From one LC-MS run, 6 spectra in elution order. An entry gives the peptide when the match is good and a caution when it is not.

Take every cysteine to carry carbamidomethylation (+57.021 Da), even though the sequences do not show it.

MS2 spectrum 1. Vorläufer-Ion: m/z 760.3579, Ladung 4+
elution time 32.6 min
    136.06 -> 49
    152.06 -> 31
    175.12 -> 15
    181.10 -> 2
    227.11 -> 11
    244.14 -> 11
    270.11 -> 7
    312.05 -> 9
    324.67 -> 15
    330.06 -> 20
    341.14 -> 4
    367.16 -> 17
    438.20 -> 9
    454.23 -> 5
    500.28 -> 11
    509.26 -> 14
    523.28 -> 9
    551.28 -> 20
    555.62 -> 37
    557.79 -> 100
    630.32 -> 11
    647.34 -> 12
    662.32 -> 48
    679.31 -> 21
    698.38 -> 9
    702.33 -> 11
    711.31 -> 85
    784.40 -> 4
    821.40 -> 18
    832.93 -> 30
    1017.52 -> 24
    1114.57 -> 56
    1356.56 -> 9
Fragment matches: 175.12 [y1 +R]; 647.34 [y5]; 821.40 [y7 +SS]; 1017.52 [y9 +PV]; 509.26 [y9++]; 1114.57 [y10 +P]; 557.79 [y10++]; 784.40 [y15++]; 832.93 [y16++ +P]; 555.62 [y16+++]; 1356.56 [b12-H2O]; 270.11 [int PGD]; 341.14 [int PGDA]; 367.16 [int PPGD]; 438.20 [int PPGDA]; 454.23 [int PGDAL]; 551.28 [int PPGDAL]
Candidate sequences:
1. NSQKHS(+79.97)PTSEPTPPGDALPPVSSPHTHR | 0.45
2. NSQKHSPTSEPT(+79.97)PPGDALPPVSSPHTHR | 0.15
3. NSQKHSPTS(+79.97)EPTPPGDALPPVSSPHTHR | 0.10
4. NS(+79.97)QKHSPTSEPTPPGDALPPVSSPHTHR | 0.10

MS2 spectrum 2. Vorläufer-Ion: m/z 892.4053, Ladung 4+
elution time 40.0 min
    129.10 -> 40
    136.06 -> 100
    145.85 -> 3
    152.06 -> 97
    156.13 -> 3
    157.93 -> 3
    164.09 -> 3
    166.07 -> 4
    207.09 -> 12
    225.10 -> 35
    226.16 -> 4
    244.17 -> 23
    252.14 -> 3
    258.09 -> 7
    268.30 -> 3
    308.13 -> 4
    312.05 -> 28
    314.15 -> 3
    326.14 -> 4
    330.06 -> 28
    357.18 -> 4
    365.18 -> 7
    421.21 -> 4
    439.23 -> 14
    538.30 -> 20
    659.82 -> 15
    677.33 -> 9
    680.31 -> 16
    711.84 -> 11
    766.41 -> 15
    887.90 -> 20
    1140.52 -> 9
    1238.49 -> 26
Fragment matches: 244.17 [y2 +PK]; 1238.49 [y11]; 225.10 [b2 +HS]; 326.14 [b3 +T]; 439.23 [b4 +I]; 538.30 [b5 +V]; 766.41 [b7 +LD]; 677.33 [b12++]; 129.10 [y1-H2O]; 226.16 [y2-H2O]; 1140.52 [y11-H3PO4]; 207.09 [b2-H2O]; 308.13 [b3-H2O]; 711.84 [b13-H2O++]; 887.90 [precursor-H2O++++]; 357.18 [int SPTA]
Candidate sequences:
1. HSTIVLDTNDKESPTASKPCFPENESSPSS(+79.97)PK | 0.45
2. HSTIVLDTNDKESPTASKPCFPENESS(+79.97)PSSPK | 0.30
3. HSTIVLDTNDKESPTASKPCFPENESSPS(+79.97)SPK | 0.10
4. HSTIVLDTNDKESPTASKPCFPENES(+79.97)SPSSPK | 0.05

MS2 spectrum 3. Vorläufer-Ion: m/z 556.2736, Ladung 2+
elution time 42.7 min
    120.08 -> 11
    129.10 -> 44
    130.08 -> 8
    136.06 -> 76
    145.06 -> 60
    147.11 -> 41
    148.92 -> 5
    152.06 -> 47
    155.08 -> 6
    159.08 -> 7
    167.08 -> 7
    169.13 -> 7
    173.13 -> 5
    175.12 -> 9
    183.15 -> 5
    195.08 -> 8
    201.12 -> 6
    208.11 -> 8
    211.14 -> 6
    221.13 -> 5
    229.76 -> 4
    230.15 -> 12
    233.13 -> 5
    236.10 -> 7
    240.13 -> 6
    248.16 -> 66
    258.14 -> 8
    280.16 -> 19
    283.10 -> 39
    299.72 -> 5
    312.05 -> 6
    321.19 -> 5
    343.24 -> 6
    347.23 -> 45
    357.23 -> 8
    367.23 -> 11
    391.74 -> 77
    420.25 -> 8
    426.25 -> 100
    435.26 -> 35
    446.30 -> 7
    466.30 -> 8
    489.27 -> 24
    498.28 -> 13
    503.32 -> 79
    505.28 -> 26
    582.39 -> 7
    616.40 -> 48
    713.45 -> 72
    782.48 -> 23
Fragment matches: 147.11 [y1 +K]; 248.16 [y2 +T]; 347.23 [y3 +V]; 446.30 [y4 +V]; 503.32 [y5 +G]; 616.40 [y6 +L]; 713.45 [y7 +P]; 357.23 [y7++]; 145.06 [b2 +SG]; 129.10 [y1-H2O]; 230.15 [y2-H2O]; 782.48 [y8-H3PO4]; 391.74 [y8-H3PO4++]; 435.26 [y9-H3PO4++]; 183.15 [int PL-CO]; 201.12 [int VT]; 211.14 [int PL]; 367.23 [int PLGV]; 466.30 [int PLGVV]
Candidate sequences:
1. SGSS(+79.97)PLGVVTK | 0.98

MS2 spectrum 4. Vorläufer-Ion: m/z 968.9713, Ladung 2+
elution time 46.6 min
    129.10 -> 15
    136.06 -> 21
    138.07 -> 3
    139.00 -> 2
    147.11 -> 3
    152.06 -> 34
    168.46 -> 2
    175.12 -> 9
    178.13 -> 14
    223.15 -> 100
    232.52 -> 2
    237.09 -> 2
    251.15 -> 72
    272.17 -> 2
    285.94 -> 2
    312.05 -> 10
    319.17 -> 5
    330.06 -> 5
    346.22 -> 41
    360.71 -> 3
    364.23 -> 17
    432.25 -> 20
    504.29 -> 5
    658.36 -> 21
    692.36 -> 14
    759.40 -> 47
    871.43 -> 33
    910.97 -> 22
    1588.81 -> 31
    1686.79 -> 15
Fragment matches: 175.12 [y1 +R]; 319.17 [y3 +GS]; 432.25 [y4 +L]; 759.40 [y7 +PTE]; 1686.79 [y16]; 251.15 [b2 +HI]; 364.23 [b3 +I]; 1588.81 [y16-H3PO4]; 346.22 [b3-H2O]; 504.29 [b5-H2O]; 223.15 [a2]
Candidate sequences:
1. HIISATSLSTS(+79.97)PTELGSR | 0.45
2. HIISATS(+79.97)LSTSPTELGSR | 0.20
3. HIISATSLS(+79.97)TSPTELGSR | 0.10
4. HIIS(+79.97)ATSLSTSPTELGSR | 0.05

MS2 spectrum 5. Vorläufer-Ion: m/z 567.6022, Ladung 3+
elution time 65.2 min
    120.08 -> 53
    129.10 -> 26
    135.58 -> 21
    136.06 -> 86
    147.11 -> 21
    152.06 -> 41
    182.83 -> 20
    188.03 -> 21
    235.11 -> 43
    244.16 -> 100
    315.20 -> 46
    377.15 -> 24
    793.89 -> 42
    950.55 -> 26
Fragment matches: 147.11 [y1 +K]; 244.16 [y2 +P]; 315.20 [y3 +A]; 793.89 [y14++]; 377.15 [b3 +NFD]; 129.10 [y1-H2O]; 950.55 [y10-H3PO4]; 120.08 [Imm-F]
Candidate sequences:
1. NFDFEGSLS(+79.97)PVIAPK | 0.80
2. NFDFEGS(+79.97)LSPVIAPK | 0.10

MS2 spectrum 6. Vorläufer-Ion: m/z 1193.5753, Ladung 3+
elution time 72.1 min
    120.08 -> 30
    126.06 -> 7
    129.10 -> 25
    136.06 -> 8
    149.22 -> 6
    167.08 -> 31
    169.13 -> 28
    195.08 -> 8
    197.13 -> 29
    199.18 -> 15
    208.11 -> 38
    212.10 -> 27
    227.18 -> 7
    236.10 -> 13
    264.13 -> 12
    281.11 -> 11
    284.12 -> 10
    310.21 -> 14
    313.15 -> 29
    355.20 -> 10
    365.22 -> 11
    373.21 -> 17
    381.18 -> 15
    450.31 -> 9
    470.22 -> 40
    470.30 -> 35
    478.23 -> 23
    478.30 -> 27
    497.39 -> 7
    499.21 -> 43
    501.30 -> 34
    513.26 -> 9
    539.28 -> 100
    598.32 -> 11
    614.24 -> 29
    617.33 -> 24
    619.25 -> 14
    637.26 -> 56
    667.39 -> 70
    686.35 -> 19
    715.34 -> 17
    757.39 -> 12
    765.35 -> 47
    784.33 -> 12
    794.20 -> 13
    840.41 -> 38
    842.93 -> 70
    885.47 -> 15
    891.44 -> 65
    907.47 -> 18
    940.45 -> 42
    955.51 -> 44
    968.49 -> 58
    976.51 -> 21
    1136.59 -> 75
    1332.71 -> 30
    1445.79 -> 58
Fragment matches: 373.21 [y3 +PEK]; 637.26 [y5 +PS(+79.97)]; 784.33 [y6 +F]; 940.45 [y17++]; 470.30 [b4]; 968.49 [b9]; 1136.59 [b11 +PA]; 617.33 [b12++ +P]; 1332.71 [b13 +V]; 1445.79 [b14 +L]; 129.10 [y1-H2O]; 355.20 [y3-H2O]; 539.28 [y5-H3PO4]; 619.25 [y5-H2O]; 686.35 [y6-H3PO4]; 757.39 [y7-H3PO4]; 842.93 [y16-H3PO4++]; 169.13 [b3-H2O++]; 197.13 [int PV]; 199.18 [int IL-CO]; 212.10 [int PN]; 227.18 [int IL]; 284.12 [int GEP]; 310.21 [int PVL]; 313.15 [int PNT]; 365.22 [int PAPV]; 381.18 [int PPAD]; 470.22 [int PADVS]; 478.30 [int PAPVL]; 499.21 [int PNTGE]; 120.08 [Imm-F]
Candidate sequences:
1. KILDPNTGEPAPVLSS(+79.97)PPPADVSTFLAFPS(+79.97)PEK | 0.75
2. KILDPNTGEPAPVLS(+79.97)SPPPADVSTFLAFPS(+79.97)PEK | 0.05
3. KILDPNTGEPAPVLSSPPPADVS(+79.97)TFLAFPS(+79.97)PEK | 0.05

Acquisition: The sample was prepared from Homo sapiens. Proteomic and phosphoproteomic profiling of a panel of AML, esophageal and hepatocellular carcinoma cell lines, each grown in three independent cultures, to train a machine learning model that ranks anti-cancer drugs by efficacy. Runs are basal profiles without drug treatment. Conditions of this sample: material: cancer cell line. The proteins underwent trypsin digestion. Instrument used: Q Exactive Plus.